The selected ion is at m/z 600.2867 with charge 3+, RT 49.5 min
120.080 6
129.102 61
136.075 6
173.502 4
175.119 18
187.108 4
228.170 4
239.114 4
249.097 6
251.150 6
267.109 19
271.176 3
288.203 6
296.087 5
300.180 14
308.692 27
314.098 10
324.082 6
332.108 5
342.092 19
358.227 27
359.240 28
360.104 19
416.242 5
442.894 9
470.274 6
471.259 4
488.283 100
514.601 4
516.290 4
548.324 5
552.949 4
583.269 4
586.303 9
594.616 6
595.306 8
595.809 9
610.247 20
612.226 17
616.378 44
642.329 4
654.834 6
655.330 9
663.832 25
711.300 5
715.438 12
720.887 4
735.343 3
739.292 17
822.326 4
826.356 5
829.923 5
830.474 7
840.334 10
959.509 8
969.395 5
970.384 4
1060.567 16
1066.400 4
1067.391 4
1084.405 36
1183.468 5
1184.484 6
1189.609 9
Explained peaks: 175.119 [y1 +R]; 288.203 [y2 +I]; 359.240 [y3 +A]; 488.283 [y4 +E]; 616.378 [y5 +K]; 308.692 [y5^2+]; 715.438 [y6 +V]; 358.227 [y6^2+]; 830.474 [y7 +D]; 959.509 [y8 +E]; 1060.567 [y9 +T]; 1189.609 [y10 +E]; 595.306 [y10^2+]; 663.832 [y11^2+ +H]; 360.104 [b3 +(fo)-DDT]; 610.247 [b5 +LH]; 739.292 [b6 +E]; 840.334 [b7 +T]; 1084.405 [b9 +ED]; 1183.468 [b10 +V]; 271.176 [y2-NH3]; 470.274 [y4-H2O]; 471.259 [y4-NH3]; 300.180 [y5-NH3^2+]; 586.303 [y10-H2O^2+]; 654.834 [y11-H2O^2+]; 655.330 [y11-NH3^2+]; 342.092 [b3-H2O]; 822.326 [b7-H2O]; 1066.400 [b9-H2O]; 332.108 [a3]; 594.616 [prec-NH3^3+]; 228.170 [internal VK]; 239.114 [internal HE-CO]; 249.097 [internal HE-H2O]; 251.150 [internal LH]; 267.109 [internal HE]; 595.809 [y10^2+ 13C]
Shortlist:
1. (fo)-DDTLHETEDVKEAIR (prob. 90%)
Modifications: formylation on the N-terminus; Monoisotopic mass: 1797.8381 Da; Precursor mass error: +0.1 ppm; Cleavages seen: 12 of 14; Species: Mus musculus; Residues whose order the peaks leave open: D1-T3

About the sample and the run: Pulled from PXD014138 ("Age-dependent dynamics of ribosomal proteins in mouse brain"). Material from Mus musculus was analysed. Cleaved with trypsin. Instrument | Orbitrap Fusion.